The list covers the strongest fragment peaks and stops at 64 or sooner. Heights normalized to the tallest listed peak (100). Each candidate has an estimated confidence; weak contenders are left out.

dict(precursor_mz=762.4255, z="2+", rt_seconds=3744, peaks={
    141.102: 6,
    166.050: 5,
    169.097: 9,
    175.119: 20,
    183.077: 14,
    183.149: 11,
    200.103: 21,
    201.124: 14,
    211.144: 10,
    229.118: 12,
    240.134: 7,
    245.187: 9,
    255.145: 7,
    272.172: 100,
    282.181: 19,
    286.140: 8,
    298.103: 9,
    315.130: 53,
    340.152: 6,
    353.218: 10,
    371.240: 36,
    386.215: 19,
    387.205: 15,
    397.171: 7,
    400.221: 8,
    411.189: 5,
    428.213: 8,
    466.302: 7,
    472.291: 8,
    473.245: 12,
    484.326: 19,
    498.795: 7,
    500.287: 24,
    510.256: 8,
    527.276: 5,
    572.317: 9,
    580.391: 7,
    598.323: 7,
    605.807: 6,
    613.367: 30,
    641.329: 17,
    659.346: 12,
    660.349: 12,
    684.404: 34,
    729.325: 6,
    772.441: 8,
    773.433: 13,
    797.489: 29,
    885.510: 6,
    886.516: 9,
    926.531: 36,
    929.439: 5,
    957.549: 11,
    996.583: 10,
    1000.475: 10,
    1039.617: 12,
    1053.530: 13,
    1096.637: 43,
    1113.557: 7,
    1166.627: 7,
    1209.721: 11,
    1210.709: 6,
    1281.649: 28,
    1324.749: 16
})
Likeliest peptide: AQDLGLELAELVPR (confidence 99%)
Bonds covered: 12 of 13
Order taken from the database: A1-Q2
Matched peaks:
mz,ion
175.119,y(1)
183.077,b(2)-NH3
200.103,b(2)
201.124,DL-CO internal
229.118,DL internal
255.145,y(2)-NH3
272.172,y(2)
286.140,DLG internal
298.103,b(3)-NH3
315.130,b(3)
371.240,y(3)
400.221,a(4)
411.189,b(4)-NH3
428.213,b(4)
484.326,y(4)
598.323,b(6)
613.367,y(5)
684.404,y(6)
797.489,y(7)
926.531,y(8)
1039.617,y(9)
1096.637,y(10)
1209.721,y(11)
1324.749,y(12)

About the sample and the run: The sample originates from Homo sapiens. Tandem mass spectra were obtained by HCD.